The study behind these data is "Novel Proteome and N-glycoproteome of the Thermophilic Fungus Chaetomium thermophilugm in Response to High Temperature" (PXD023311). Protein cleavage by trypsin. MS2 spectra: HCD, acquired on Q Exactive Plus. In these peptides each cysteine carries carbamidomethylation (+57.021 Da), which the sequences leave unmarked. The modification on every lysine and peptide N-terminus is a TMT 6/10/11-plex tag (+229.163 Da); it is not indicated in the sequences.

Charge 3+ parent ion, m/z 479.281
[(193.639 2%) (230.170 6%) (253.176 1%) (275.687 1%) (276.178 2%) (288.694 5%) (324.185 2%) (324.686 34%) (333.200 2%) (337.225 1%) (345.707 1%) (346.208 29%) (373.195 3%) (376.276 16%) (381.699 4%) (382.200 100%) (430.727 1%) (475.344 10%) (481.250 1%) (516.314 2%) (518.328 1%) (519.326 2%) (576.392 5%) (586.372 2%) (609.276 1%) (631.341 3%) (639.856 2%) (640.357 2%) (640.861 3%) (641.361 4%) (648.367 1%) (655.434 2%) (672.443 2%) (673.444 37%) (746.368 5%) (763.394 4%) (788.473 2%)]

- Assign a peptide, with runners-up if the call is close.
  - RFDDPTVK | firm

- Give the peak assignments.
  b1(2+): 193.64
intact tag: 230.17
b3(2+): 324.69
y4(2+): 337.23
b4-H2O(2+): 373.20
y1: 376.28
b4(2+): 382.20
b5(2+): 430.73
y2: 475.34
b6(2+): 481.25
b2-NH3: 516.31
y3: 576.39
b3-NH3: 631.34
b3: 648.37
y4-H2O: 655.43
y4: 673.44
b4-NH3: 746.37
b4: 763.39
y5: 788.47

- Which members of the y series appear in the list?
  y1, y2, y3, y4 and y5.

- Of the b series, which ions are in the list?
  b1, b3, b4, b5 and b6.

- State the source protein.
  Ribosome-associated molecular chaperone SSB1 (SSB1, G0SCU5, Chaetomium thermophilum), residues 80 to 87.